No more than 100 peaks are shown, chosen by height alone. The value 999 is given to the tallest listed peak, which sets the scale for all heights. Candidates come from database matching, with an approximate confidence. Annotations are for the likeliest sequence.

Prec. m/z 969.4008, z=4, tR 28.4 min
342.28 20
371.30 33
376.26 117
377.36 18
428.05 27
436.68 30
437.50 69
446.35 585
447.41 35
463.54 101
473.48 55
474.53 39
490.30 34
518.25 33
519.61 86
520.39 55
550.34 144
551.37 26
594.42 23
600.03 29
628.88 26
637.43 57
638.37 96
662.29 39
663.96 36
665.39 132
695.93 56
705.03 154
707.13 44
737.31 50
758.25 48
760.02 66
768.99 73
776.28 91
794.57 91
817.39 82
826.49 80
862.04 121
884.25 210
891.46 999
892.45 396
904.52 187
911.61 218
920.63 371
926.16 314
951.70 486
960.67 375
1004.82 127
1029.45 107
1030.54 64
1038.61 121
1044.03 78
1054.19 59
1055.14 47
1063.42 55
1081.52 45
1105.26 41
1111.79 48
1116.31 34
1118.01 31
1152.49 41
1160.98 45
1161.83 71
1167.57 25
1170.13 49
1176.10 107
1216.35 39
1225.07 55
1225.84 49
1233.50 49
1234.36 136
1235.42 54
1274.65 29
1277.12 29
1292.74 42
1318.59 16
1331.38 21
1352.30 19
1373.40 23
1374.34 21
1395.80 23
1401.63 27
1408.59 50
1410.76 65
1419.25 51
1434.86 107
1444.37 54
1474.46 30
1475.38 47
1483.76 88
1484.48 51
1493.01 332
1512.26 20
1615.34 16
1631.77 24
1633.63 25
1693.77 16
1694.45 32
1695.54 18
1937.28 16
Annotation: y1 at 376.26, y3 at 550.34, y4 at 665.39, y5 at 794.57, y6 at 891.46, y7 at 1038.61, y11²⁺ at 705.03, y12²⁺ at 768.99, y16²⁺ at 960.67, y19²⁺ at 1105.26, y28²⁺ at 1631.77, b13²⁺ at 884.25, b19²⁺ at 1170.13, b24²⁺ at 1419.25, b25²⁺ at 1493.01, y16-H2O²⁺ at 951.70, b4-H3PO4 at 662.29, b7-H3PO4 at 1063.42, b9-H2O at 1331.38, b19-H2O²⁺ at 1160.98, b20-H2O²⁺ at 1225.07, b21-H3PO4²⁺ at 1233.50, b22-H3PO4²⁺ at 1277.12, b25-H2O²⁺ at 1483.76, y6²⁺ or y2-NH3 at 446.35, b11²⁺ or y5-H2O at 776.28, b20²⁺ or a8 at 1234.36, y1 isotope at 377.36, y3 isotope at 551.37, y6 isotope at 892.45
Candidate: [+229.1629]-T[+79.9663]DSFS[+79.9663]SM[+15.9949]TSDSDTTSPTGQQPSDAFPEDSSK[+229.1629]
Confidence in the match: less likely
Not ruled out: [+229.1629]-T[+79.9663]DSFSS[+79.9663]M[+15.9949]TSDSDTTSPTGQQPSDAFPEDSSK[+229.1629] - less likely; [+229.1629]-T[+79.9663]DSFSSM[+15.9949]TS[+79.9663]DSDTTSPTGQQPSDAFPEDSSK[+229.1629] - less likely; [+229.1629]-T[+79.9663]DSFSSM[+15.9949]TSDSDTTS[+79.9663]PTGQQPSDAFPEDSSK[+229.1629] - less likely
Neutral mass: 3873.574 Da

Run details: The sample is from Homo sapiens. Experimental condition: strain: ALL-5 primary acute lymphoblastic leukemia cells; material: cells (G1 phase, elutriated); health: acute lymphoblastic leukemia; medium: Iscove's Modified Dulbecco's Medium with supplements; extract: phosphopeptide enriched (TiO2 and Fe-NTA). Digestion was done with trypsin. The instrument was Orbitrap Fusion Lumos. Fragments were measured at unit resolution, so match them within 0.5 m/z.